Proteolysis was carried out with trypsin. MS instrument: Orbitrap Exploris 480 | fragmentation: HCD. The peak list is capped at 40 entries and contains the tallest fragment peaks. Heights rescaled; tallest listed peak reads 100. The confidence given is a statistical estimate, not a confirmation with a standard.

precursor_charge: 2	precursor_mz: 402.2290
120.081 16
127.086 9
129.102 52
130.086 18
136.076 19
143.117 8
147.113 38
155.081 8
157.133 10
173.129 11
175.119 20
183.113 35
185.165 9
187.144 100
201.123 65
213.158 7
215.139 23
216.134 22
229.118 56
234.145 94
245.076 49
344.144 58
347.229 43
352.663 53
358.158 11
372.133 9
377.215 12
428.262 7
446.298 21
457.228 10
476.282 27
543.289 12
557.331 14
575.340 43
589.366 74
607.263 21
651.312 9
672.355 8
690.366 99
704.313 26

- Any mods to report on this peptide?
  No reportable modification.

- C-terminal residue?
  Lysine (K).

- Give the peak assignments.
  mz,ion
147.113,y1 +K
234.145,y2 +S
347.229,y3 +I
446.298,y4 +V
575.340,y5 +E
690.366,y6 +D
229.118,b2 +LD
358.158,b3 +E
457.228,b4 +V
129.102,y1-H2O
130.086,y1-NH3
216.134,y2-H2O
215.139,y4-NH3++
557.331,y5-H2O
672.355,y6-H2O
201.123,a2
185.165,internal VI-CO
213.158,internal VI
245.076,internal DE
344.144,internal DEV

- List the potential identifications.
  {"LDEVISK": 0.99}

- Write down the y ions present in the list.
  y1, y2, y3, y4, y5 and y6.

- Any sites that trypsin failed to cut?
  None were missed.

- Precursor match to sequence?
  Expected m/z 402.2291; deviation -0.2 ppm.

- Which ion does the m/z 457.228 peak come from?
  m/z: 457.228 | Ion: b4 | Description: the first 4 residues (LDEV), charge 1+